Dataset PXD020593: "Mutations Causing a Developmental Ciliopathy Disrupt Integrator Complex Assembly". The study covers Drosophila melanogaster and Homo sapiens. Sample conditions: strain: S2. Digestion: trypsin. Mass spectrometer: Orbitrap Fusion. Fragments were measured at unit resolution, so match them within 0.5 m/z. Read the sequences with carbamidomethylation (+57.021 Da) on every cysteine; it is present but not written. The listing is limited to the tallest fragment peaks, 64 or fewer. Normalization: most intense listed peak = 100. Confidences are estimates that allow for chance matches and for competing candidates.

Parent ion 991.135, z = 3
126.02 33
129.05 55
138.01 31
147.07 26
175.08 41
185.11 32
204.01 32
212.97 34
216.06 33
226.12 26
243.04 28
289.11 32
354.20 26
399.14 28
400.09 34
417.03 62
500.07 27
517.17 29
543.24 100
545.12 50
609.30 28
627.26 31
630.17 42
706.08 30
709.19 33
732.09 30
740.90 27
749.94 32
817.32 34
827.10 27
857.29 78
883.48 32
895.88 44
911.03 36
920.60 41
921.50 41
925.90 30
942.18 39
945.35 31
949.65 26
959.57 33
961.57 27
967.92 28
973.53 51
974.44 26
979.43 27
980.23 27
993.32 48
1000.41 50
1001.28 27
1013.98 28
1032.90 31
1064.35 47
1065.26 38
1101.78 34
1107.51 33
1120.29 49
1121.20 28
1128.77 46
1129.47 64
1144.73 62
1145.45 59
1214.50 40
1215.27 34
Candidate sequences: {"SSNQQGIETSNIHLANSSTANNWVENR": 0.90}
Chemical formula: C121H191N41O47
Matched intensity: 30%
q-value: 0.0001
From protein: La-related protein Larp4B (Larp4B, Q9I7T7)
Species: Drosophila melanogaster
Neutral mass: 2970.383 Da
Order not shown by the fragments: S1-Q4, G6-I7, S10-N11, H13-L14, A15-N21, N22-W23, V24-R27
Fragment ions:
| m/z | ion |
|---|---|
| 517.17 | y4 |
| 817.32 | y6 |
| 732.09 | y13²⁺ |
| 857.29 | y15²⁺ |
| 609.30 | y16³⁺ |
| 1013.98 | y18²⁺ |
| 1064.35 | y19²⁺ |
| 1128.77 | y20²⁺ |
| 1214.50 | y22²⁺ |
| 417.03 | b4 |
| 545.12 | b5 |
| 945.35 | b9 |
| 500.07 | y4-NH3 |
| 961.57 | y17-H2O²⁺ |
| 399.14 | b4-H2O |
| 925.90 | b18-H2O²⁺ |
| 147.07 | a2 |
| 175.08 | y1 or b2 |
| 289.11 | y2 or b3 |